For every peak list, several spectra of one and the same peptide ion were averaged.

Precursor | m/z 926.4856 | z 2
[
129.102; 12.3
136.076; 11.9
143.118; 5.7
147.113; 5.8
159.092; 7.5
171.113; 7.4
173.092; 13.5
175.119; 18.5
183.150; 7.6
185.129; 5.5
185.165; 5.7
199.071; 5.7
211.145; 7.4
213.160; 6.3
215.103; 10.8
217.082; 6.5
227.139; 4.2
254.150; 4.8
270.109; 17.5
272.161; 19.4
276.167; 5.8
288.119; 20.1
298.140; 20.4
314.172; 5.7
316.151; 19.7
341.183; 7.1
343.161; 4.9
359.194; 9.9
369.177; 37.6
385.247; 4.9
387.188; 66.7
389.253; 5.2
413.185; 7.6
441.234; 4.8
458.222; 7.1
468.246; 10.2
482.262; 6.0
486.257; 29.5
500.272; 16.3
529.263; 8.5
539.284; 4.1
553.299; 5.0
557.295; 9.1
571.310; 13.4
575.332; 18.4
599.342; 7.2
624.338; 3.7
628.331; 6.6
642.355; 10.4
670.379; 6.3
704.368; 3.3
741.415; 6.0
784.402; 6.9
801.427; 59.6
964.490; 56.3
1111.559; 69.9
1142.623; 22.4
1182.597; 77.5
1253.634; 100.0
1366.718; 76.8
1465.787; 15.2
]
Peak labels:
- y1, 175.119
- y2, 276.167
- y3, 389.253
- y4, 575.332
- y5, 704.368
- y6, 801.427
- y7, 964.490
- y8, 1111.559
- y9, 1182.597
- y10, 1253.634
- y11, 1366.718
- y12, 1465.787
- b2, 215.103
- b3, 316.151
- b4, 387.188
- b5, 486.257
- b6, 599.342
- b7, 670.379
- b8, 741.415
- y6-NH3, 784.402
- b3-H2O, 298.140
- b4-H2O, 369.177
- b5-H2O, 468.246
- a4, 359.194
- int(AV-CO), 143.118
- int(AV), 171.113
- int(TA), 173.092
- int(IA), 185.129
- int(VI-CO), 185.165
- int(DT-H2O), 199.071
- int(VI), 213.160
- int(DT), 217.082
- int(TAV-H2O), 254.150
- int(DTA-H2O), 270.109
- int(TAV), 272.161
- int(DTA), 288.119
- int(TAVI), 385.247
- int(PEW), 413.185
- imm Y, 136.076
- imm W, 159.092
Leading candidate: VDTAVIAAFYPEWLTR
Confidence in the match: 99%
Next best: none close
Chemical formula: C88H130N20O24 | Theoretical neutral mass: 1850.9567 Da | Source protein: Hydrogenase-2 large chain (hybC, P0ACE0) | Residues: 260-275 | Residues the ladder does not order: V1-D2

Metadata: Sampled organism(s): Escherichia coli. Method used for fragmentation: HCD.